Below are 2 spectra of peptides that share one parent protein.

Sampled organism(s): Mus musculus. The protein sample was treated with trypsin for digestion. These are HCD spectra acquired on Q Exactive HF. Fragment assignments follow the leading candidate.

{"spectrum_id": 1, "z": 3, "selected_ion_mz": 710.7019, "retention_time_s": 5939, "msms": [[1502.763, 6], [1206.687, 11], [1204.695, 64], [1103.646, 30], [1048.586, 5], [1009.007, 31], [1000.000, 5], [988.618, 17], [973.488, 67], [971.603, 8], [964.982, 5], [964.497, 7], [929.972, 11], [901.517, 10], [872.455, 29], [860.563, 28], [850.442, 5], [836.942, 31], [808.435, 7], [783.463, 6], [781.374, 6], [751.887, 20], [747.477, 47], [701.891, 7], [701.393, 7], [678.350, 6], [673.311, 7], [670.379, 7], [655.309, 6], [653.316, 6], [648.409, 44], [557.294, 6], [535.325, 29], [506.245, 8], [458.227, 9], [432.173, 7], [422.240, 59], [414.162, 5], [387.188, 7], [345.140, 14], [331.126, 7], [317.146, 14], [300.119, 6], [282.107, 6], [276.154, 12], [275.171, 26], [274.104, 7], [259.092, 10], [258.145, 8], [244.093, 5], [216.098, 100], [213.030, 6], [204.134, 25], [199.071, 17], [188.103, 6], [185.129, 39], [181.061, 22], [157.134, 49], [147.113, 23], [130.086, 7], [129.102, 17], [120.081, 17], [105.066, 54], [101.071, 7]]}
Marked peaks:
y1: 147.113
y2: 276.154
y4: 506.245
y5: 653.316
y6: 781.374
y11^2: 678.350
y12: 1502.763
y12^2: 751.887
y13^2: 808.435
y14^2: 836.942
y15^2: 872.455
y16^2: 929.972
y17^2: 973.488
y18^2: 1009.007
b2: 185.129
b4: 387.188
b5: 458.227
y1-H2O: 129.102
y1-NH3: 130.086
y2-H2O: 258.145
y17-NH3^2: 964.982
y18-H2O^2: 1000.000
a2: 157.134
int DAG: 244.093
int ASD: 274.104
int SDAG: 331.126
int ASDA: 345.140
immonium Q: 101.071
immonium F: 120.081
Peptide call: LASDAGIFFTRAVQFTEEK
Confidence: 0.99
Probable second peptide in the scan: SQTDQLVLIFAGK, charge 2, m/z 710.40; its peaks: y2 204.134, b2 216.098, y3 275.171, b3 317.146, y4 422.240, b4 432.173, y5 535.325, y6 648.409, y7 747.477, y8 860.563, y9 988.618, y10 1103.646, y11 1204.695

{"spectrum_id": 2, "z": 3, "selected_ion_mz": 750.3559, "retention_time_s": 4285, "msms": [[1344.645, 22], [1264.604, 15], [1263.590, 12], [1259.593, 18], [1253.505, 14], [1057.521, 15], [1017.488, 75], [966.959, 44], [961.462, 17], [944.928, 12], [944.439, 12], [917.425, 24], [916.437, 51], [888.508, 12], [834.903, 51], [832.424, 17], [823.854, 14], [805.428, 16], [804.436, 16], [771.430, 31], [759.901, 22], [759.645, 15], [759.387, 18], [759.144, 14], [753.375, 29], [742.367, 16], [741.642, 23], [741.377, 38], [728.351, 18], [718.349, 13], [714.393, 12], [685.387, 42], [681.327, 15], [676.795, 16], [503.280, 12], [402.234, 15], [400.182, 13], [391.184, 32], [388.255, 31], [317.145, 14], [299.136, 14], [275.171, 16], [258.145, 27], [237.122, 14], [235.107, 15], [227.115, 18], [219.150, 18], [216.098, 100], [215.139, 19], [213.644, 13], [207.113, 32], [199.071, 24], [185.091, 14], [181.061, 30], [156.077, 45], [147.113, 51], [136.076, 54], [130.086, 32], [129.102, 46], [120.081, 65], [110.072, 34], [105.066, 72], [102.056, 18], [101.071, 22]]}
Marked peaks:
y1: 147.113
y2: 275.171
y3: 388.255
y4: 503.280
y12^2: 753.375
y13^2: 834.903
y14^2: 916.437
y15^2: 966.959
y16^2: 1017.488
b2: 216.098
b3: 317.145
y1-H2O: 129.102
y1-NH3: 130.086
y2-NH3: 258.145
b2-NH3: 199.071
b3-H2O: 299.136
b4-H2O: 400.182
immonium Q: 101.071
immonium H: 110.072
immonium Y: 136.076
Peptide call: SQTTYYAQCYRHMLDLQK
Confidence: 0.99

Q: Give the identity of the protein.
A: Endophilin-B2 (Sh3glb2, Q8R3V5).

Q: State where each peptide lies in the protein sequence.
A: LASDAGIFFTRAVQFTEEK (8-26), SQTTYYAQCYRHMLDLQK (259-276).

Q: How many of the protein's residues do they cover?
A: Coverage 9% (37/400 residues).